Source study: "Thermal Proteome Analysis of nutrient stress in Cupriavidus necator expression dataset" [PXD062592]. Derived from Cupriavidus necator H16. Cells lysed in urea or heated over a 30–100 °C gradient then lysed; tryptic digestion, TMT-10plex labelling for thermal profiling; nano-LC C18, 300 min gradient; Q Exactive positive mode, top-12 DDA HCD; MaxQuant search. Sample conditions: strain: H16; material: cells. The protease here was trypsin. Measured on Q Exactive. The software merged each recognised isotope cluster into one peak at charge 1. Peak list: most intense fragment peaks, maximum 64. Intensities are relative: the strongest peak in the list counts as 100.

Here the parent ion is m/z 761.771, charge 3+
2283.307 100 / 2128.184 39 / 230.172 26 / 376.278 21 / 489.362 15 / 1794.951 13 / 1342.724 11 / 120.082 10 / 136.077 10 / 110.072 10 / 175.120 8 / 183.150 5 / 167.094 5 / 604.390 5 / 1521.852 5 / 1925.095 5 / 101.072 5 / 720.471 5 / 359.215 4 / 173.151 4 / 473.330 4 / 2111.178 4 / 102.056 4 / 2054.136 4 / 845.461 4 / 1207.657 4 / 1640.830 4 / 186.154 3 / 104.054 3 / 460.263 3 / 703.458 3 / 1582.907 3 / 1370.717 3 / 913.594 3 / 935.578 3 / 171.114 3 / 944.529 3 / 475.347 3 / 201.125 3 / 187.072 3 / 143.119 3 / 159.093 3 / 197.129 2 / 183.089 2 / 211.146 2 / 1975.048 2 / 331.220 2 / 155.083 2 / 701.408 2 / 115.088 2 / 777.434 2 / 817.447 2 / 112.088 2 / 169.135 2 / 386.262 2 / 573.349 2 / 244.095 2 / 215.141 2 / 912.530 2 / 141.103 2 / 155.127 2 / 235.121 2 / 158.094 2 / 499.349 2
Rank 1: no peptide assigned